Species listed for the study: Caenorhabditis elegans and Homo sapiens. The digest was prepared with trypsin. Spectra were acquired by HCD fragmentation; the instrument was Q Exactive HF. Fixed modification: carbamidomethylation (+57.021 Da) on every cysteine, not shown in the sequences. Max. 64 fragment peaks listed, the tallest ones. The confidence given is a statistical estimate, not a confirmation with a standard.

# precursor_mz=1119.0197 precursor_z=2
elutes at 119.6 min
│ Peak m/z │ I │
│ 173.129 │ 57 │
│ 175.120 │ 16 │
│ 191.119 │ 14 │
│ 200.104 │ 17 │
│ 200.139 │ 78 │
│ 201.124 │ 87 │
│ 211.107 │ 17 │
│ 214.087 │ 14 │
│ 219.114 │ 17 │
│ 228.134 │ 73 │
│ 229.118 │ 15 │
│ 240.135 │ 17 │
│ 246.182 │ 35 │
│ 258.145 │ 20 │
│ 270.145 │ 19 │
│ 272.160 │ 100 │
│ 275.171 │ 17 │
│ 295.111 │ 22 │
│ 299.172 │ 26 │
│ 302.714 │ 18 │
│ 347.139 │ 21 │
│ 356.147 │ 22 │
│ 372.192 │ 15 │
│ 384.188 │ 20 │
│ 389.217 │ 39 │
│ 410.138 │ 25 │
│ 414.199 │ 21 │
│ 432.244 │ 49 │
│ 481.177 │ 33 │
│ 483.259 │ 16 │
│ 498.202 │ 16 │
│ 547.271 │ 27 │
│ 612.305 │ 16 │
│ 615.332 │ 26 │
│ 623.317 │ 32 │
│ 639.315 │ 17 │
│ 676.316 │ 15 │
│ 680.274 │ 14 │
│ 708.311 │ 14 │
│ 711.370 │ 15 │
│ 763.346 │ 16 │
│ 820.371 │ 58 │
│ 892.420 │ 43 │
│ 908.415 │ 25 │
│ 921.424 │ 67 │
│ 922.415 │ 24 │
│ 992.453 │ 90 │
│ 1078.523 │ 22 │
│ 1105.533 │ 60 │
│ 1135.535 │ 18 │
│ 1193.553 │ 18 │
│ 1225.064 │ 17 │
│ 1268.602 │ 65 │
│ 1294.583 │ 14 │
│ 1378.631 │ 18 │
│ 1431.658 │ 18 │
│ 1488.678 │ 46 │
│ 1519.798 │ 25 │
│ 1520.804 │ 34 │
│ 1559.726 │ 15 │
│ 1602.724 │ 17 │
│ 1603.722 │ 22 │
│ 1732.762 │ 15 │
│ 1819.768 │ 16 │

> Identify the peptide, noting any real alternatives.
1. SIAFSENGYYLATGSEDGEVK - secure, 99%

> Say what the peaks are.
y2 +VK 246.18 | y4 +GE 432.24 | y5 +D 547.27 | y6 +E 676.32 | y7 +S 763.35 | y8 +G 820.37 | y9 +T 921.42 | y10 +A 992.45 | y11 +L 1105.53 | y12 +Y 1268.60 | y13 +Y 1431.66 | y14 +G 1488.68 | y15 +N 1602.72 | b2 +SI 201.12 | b3 +A 272.16 | a2 173.13 | internal-AF-28 191.12 | internal-EV-18 211.11 | internal-AF 219.11 | internal-EV 229.12 | internal-NGYY 498.20 | y15+i 1603.72

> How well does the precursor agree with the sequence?
The computed m/z is 1119.0159; the error is therefore +3.4 ppm.

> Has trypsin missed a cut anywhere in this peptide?
None were missed.

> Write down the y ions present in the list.
y2, y4, y5, y6, y7, y8, y9, y10, y11, y12, y13, y14 and y15.

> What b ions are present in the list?
b2 and b3.